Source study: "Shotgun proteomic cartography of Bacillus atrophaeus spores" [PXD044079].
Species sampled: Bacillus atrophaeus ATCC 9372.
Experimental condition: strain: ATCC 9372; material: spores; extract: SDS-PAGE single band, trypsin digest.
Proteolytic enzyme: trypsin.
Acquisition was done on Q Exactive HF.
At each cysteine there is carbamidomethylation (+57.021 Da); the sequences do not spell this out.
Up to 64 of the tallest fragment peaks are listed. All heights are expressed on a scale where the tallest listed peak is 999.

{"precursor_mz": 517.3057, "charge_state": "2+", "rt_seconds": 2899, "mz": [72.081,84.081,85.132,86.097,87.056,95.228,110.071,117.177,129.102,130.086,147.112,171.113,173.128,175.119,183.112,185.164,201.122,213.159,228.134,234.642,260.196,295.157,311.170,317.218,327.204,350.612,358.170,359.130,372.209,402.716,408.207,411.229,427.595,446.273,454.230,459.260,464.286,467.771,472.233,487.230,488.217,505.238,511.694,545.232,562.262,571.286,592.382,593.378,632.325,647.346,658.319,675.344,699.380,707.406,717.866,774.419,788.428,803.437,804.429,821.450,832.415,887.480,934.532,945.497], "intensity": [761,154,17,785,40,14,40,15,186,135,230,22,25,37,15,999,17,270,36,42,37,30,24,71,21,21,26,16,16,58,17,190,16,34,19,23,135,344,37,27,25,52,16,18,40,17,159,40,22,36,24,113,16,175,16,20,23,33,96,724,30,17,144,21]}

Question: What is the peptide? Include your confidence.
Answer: VLNDKFGIK
Confidence: confident, 99%
Could also be: none in contention

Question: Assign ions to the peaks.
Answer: a2 at 185.16; immonium L/I at 86.10; immonium V at 72.08; y7 at 821.45; y8^2+ at 467.77; b2 at 213.16; y1 at 147.11; y7^2+ at 411.23; y1-H2O at 129.10; y6 at 707.41; y5 at 592.38; immonium K-NH3 at 84.08; y8 at 934.53; y4 at 464.29; y1-NH3 at 130.09; y7-NH3 at 804.43; y3 at 317.22; y7-NH3^2+ at 402.72; int. NDKF at 505.24; immonium N at 87.06; y2 at 260.20; int. LN at 228.13; y4-H2O at 446.27; y7-H2O at 803.44; int. NDK at 358.17; y8-NH3^2+ at 459.26; int. GI at 171.11; b3 at 327.20; b7 at 774.42; b6-H2O at 699.38

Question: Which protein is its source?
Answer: Glyceraldehyde-3-phosphate dehydrogenase (BATR1942_14955, A0ABM5M1G9), residues 163 to 171.

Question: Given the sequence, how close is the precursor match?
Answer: Error +0.1 ppm vs. calculated m/z 517.3057.

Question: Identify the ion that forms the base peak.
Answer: m/z 185.164 corresponds to a2, i.e. the first 2 residues (VL), charge 1+, minus CO.

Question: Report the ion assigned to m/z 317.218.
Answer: At m/z 317.218 the ion is y3, which denotes the last 3 residues (GIK), charge 1+.